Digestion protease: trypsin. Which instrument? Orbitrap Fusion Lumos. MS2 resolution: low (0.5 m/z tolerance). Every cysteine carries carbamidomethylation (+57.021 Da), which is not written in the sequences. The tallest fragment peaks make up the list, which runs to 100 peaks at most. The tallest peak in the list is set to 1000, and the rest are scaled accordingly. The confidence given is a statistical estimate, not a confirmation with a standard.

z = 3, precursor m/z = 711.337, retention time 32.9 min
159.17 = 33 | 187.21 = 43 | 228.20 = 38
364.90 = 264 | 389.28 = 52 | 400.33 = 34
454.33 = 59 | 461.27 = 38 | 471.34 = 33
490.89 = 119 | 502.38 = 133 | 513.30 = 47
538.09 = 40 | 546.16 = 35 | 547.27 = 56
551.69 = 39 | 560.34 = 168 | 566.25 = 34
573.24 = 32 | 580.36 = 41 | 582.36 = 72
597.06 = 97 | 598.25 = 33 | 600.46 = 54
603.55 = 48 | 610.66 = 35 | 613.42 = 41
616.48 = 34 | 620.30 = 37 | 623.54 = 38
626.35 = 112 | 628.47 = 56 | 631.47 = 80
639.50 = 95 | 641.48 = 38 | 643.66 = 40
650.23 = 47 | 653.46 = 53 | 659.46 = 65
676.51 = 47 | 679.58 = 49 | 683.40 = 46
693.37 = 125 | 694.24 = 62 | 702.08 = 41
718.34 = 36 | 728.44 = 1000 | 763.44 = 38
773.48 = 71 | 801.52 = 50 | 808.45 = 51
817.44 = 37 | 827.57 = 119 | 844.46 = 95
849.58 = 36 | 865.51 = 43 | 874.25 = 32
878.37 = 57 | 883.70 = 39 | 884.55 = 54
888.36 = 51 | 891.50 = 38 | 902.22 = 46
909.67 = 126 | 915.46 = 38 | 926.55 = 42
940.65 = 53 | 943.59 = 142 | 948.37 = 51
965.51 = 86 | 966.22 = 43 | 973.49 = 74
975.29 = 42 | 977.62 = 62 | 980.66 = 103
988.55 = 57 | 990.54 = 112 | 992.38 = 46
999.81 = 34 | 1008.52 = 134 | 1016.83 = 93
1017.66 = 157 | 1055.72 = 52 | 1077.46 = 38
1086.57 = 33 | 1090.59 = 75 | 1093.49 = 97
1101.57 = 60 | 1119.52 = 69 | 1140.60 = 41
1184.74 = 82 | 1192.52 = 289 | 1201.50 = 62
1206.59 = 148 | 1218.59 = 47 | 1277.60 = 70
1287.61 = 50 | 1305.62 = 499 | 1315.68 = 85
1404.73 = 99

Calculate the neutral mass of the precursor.
2130.989 Da, the result of (m/z minus 1.00728) times 3.

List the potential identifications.
VSQSDYHMEDLVPELNQK (99%)

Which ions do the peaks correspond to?
159.17: a2
187.21: b2
364.90: y6 2+
389.28: y3
502.38: y4
597.06: b10 2+
613.42: y5-H2O
631.47: y5
653.46: b11 2+
728.44: y6
808.45: y13 2+
817.44: b7
827.57: y7
909.67: y15 2+
940.65: y8
948.37: b8
973.49: y16 2+
1016.83: y17 2+
1055.72: y9
1077.46: b9
1184.74: y10
1192.52: b10
1287.61: b11-H2O
1305.62: b11
1315.68: y11
1404.73: b12

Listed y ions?
y3, y4, y5, y6, y7, y8, y9, y10, y11, y13, y15, y16 and y17.

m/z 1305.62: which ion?
mz=1305.62; ion=b11; description=the first 11 residues (VSQSDYHMEDL), charge 1+